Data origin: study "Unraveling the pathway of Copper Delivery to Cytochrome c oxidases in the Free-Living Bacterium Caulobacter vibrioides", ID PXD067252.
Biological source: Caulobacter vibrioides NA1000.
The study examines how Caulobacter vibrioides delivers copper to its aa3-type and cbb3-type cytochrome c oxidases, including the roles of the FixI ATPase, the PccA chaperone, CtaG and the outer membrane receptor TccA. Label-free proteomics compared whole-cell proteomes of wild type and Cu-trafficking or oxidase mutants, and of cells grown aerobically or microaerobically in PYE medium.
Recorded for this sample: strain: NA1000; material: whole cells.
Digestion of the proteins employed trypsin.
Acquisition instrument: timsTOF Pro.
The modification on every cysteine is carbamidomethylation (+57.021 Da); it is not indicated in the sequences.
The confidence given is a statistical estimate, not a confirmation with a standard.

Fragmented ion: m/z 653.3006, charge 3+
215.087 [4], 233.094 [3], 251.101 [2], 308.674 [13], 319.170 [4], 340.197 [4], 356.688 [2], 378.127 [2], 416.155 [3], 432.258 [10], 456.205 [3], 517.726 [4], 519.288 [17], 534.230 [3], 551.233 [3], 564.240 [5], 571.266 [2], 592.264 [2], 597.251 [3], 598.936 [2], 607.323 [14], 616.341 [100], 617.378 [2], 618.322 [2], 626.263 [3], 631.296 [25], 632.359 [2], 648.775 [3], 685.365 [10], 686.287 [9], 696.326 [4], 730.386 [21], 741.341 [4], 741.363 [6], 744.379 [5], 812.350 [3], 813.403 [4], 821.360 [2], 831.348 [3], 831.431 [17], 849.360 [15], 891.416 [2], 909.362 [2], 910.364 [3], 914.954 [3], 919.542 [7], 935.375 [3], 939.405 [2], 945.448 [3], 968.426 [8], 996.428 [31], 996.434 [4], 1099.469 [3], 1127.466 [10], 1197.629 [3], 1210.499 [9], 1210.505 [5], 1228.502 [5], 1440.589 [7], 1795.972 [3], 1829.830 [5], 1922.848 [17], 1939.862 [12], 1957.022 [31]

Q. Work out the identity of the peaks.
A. 319.170 is y(3) +SGR; 432.258 is y(4) +L; 519.288 is y(5) +S; 616.341 is y(6) +P; 308.674 is y(6)++; 730.386 is y(7) +N; 831.431 is y(8) +T; 1829.830 is y(16); 571.266 is b(6); 686.287 is b(7) +D; 849.360 is b(8) +Y; 996.428 is b(9) +F; 1127.466 is b(10) +M; 564.240 is b(10)++; 1228.502 is b(11) +T; 356.688 is y(7)-H2O++; 945.448 is y(9)-NH3; 831.348 is b(8)-H2O; 1210.499 is b(11)-H2O; 821.360 is a(8); 968.426 is a(9); 1099.469 is a(10); 215.087 is int MT-H2O; 233.094 is int MT; 416.155 is int HDY

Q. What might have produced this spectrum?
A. GAFSAHDYFMTNPSLSGR
Confidence: 99%